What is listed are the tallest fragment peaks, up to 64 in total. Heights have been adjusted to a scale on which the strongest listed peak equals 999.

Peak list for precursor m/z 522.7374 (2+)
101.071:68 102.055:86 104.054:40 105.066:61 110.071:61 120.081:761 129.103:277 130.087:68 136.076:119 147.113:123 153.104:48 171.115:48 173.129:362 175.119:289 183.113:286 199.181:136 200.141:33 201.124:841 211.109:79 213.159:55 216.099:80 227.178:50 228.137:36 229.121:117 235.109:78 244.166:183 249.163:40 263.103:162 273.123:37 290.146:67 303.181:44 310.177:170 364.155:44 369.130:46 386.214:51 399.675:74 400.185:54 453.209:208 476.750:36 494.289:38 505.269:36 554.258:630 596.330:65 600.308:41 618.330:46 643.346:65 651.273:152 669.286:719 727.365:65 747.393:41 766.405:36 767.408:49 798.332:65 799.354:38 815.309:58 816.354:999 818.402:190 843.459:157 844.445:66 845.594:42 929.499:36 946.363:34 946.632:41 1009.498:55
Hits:
- EVFDTYDR (prob. 99%)
Molecular formula: C46H65N11O17
Calculated mass: 1043.4560 Da
Intensity explained: 59%
Bonds covered: 6 of 7
Protein's organism: Methanococcus maripaludis
Residues the ladder does not order: E1-V2
Explained peaks:
102.06 a1+
120.08 immonium F
136.08 immonium Y
175.12 y1+
201.12 a2+
211.11 b2-H2O+
229.12 b2+
235.11 int. FD-CO
263.10 int. FD
273.12 y2-NH3+
290.15 y2+
399.68 y6-H2O++
453.21 y3+
554.26 y4+
651.27 y5-H2O+
669.29 y5+
816.35 y6+

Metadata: Species in the dataset: Nitratidesulfovibrio vulgaris str. Hildenborough and Methanococcus maripaludis S2. Conditions of this sample: treatment: monoculture; material: whole cells; medium: CCMA medium, anaerobic, 37 °C; time: stationary phase. Proteolysis was carried out with trypsin. Mass spectrometer Orbitrap Exploris 480, fragmentation HCD.